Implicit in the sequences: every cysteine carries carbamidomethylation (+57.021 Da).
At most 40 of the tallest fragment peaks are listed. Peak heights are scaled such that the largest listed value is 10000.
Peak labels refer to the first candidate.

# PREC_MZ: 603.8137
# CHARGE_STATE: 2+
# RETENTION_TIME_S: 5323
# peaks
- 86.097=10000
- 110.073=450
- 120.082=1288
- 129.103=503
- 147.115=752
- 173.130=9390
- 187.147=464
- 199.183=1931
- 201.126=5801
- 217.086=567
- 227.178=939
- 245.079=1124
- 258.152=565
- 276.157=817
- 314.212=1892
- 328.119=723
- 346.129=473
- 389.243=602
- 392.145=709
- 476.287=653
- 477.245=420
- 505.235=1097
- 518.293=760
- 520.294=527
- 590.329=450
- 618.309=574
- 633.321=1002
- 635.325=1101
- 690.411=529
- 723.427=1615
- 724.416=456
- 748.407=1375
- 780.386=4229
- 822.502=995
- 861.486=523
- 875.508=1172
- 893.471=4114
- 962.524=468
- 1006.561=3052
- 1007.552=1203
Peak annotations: imm. L/I = 86.097; y6 = 748.407; b2 = 245.079; y5 = 635.325; b3-H2O = 328.119; a2 = 217.086; y2-H2O = 258.152; y4 = 520.294; y7 = 861.486; b3 = 346.129; y8 = 962.524
Proposed sequence: DETLIDIMTR
How sure: highly likely
Mass error: +13.8 ppm; Share of listed intensity explained: 27%; Cleavages seen: 5 of 9; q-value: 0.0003; From protein: Hexokinase-1 (HK1, P19367); Location: 33-42; Measured neutral mass: 1205.613 Da; Order taken from the database: D1-E2, I7-R10

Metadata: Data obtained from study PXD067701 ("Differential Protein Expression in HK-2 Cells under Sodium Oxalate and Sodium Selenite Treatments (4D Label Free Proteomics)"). The specimen is from Homo sapiens. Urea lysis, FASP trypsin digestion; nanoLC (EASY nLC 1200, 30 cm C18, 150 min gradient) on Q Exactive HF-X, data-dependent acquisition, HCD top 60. Sample conditions: strain: HK-2; material: cells. Enzymatic digestion was performed using trypsin. Peptides were fragmented with HCD.